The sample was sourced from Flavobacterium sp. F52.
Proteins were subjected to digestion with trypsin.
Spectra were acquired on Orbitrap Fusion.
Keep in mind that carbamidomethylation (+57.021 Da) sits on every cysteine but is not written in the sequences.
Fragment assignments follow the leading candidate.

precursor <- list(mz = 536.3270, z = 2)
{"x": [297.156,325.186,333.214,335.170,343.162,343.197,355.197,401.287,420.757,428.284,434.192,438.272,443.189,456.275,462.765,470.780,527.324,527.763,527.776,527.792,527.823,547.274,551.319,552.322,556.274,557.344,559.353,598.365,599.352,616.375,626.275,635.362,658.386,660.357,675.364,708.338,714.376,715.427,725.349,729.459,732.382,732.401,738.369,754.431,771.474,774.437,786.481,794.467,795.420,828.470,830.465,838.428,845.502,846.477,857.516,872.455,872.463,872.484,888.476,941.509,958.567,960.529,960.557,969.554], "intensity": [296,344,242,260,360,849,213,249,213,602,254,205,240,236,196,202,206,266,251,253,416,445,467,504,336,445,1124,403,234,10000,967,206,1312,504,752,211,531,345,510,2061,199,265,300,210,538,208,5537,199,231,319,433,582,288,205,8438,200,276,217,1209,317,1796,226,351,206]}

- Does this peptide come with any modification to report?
  No reportable modification.

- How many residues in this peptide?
  11 residues.

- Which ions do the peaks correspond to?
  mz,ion
401.287,y3 +IIR
559.353,y5 +GT
616.375,y6 +G
729.459,y7 +I
786.481,y8 +G
857.516,y9 +A
958.567,y10 +T
343.197,b4
598.365,y6-H2O
599.352,y6-NH3
470.780,y10-H2O(2+)
325.186,b4-H2O
438.272,b5-H2O
527.324,precursor-H2O(2+)

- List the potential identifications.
    LTAGIGGTIIR	very strong, 99%

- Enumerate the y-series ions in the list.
  y3, y5, y6, y7, y8, y9 and y10.

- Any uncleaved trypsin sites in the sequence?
  Zero.

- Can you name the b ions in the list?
  b4.

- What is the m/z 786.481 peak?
  The peak at m/z 786.481 is assigned to y8, which represents the last 8 residues (GIGGTIIR), charge 1+.